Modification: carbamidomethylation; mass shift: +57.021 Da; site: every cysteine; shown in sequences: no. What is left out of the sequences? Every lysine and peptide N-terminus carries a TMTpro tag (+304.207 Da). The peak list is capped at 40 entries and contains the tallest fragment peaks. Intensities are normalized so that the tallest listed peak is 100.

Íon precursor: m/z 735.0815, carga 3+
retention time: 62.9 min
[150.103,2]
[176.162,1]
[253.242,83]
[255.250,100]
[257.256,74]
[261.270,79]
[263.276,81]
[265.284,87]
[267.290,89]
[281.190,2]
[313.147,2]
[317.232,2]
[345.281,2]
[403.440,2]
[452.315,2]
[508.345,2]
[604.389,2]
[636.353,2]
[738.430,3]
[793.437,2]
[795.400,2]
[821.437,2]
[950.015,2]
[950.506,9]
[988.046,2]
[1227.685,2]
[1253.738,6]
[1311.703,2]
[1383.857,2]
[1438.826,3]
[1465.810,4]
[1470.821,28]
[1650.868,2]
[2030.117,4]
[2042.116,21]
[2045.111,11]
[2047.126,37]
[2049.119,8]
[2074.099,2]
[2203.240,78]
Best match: GVGESSKPDETGK
Certainty: fairly high
Mods: only the fixed ones; Matched intensity: 13%; Precursor neutral mass: 2202.223 Da; Stretches of unproven order: G1-S6, P8-D9, E10-T11, G12-K13
Peak annotations: 508.345 [y2], 738.430 [y4], 950.506 [y6], 821.437 [b6], 1253.738 [b7], 1465.810 [b9], 793.437 [a6], 2203.240 [prec]

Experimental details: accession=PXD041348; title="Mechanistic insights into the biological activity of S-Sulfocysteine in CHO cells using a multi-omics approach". Sample: Cricetulus griseus. The sample: run type: fraction series; strain: CHO-K1 GS; material: cells; extract: tryptic peptides, high pH reversed-phase fraction; fraction: fraction 2. Protease: trypsin. Mass spectrometer: timsTOF Pro.